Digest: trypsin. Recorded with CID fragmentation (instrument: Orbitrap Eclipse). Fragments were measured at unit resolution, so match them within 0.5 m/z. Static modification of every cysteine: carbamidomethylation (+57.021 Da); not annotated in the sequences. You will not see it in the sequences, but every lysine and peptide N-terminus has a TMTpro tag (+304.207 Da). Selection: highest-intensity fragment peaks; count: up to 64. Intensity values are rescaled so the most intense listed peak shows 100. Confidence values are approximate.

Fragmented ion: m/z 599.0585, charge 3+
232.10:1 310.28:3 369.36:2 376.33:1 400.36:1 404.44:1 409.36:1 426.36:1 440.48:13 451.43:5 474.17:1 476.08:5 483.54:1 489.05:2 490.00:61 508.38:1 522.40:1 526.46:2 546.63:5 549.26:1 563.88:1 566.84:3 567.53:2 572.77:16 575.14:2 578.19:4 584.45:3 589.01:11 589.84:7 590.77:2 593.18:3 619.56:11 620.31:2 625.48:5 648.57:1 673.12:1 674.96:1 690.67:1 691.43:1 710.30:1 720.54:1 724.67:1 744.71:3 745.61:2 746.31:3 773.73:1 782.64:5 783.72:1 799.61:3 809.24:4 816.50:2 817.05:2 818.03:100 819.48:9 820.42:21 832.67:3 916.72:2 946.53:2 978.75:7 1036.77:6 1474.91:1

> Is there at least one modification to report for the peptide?
None.

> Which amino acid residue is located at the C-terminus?
Lysine [K].

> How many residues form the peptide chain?
Length: 9 residues.

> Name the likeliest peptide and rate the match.
1) KAAVPTPAK | secure

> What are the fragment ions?
310.28 y3++, 440.48 b3++, 451.43 y1, 490.00 b4++, 589.01 b6++, 593.18 precursor-H2O+++, 619.56 y3, 799.61 y5-H2O, 916.72 y6, 978.75 b4

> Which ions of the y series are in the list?
y1, y3 and y6.

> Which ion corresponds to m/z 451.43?
The ion at m/z 451.43 is y1, corresponding to the last residue (K), charge 1+.